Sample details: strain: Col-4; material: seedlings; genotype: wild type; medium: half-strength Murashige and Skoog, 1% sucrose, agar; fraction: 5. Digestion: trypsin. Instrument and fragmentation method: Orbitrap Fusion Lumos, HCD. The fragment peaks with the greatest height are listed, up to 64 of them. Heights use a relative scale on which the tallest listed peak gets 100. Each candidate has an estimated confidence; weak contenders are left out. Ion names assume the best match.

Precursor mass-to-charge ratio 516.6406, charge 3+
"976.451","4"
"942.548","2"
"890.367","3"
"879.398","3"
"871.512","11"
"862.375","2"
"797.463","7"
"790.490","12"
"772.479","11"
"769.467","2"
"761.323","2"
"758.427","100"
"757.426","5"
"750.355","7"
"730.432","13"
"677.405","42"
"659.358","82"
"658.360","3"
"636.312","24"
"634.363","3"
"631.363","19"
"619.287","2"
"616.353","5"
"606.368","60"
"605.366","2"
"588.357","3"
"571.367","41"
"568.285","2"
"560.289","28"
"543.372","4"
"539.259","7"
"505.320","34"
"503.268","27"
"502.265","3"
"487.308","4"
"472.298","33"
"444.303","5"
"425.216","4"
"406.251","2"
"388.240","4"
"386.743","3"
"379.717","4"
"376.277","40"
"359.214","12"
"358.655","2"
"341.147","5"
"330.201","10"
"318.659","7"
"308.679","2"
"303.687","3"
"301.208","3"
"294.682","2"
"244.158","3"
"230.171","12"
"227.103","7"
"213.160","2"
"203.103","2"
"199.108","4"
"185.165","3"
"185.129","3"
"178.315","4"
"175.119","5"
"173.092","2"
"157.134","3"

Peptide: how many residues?
11 residues.

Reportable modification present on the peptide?
Yes, the peptide bears a TMT 6/10/11-plex tag on the N-terminus, deamidation on N3 and a TMT 6/10/11-plex tag on K11.

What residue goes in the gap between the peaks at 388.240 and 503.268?
The two peaks differ by 115.028; this matches asparagine (N) with deamidation, residue mass 115.027.

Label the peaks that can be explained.
IA-CO internal = 157.134, AT internal = 173.092, IA internal = 185.129, VI-CO internal = 185.165, VI internal = 213.160, intact tag = 230.171, y(2)-H2O 2+ = 244.158, y(3)-H2O 2+ = 294.682, b(1) = 301.208, y(3) 2+ = 303.687, y(4)-H2O 2+ = 330.201, y(1) = 376.277, y(5)-H2O 2+ = 386.743, b(2) = 388.240, y(2)-H2O = 487.308, b(3) = 503.268, y(2) = 505.320, b(4) = 560.289, y(3)-H2O = 588.357, y(3) = 606.368, a(5) = 631.363, b(5) = 659.358, y(4) = 677.405, a(6) = 730.432, b(6) = 758.427, y(5)-H2O = 772.479, y(5) = 790.490, b(7) = 871.512, b(8) = 942.548

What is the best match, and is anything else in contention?
[TMT6plex]-ASN[Deamidated]GVVIATEK[TMT6plex] (99%)

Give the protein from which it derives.
Proteasome subunit alpha type-2-A (PAB1, O23708), residues 40 to 50; number of other genes with the same peptide: 1.

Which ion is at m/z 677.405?
The m/z 677.405 peak is y(4), meaning the last 4 residues (ATEK), charge 1+.

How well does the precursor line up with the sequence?
With a calculated m/z of 516.6397, the error comes to +1.8 ppm.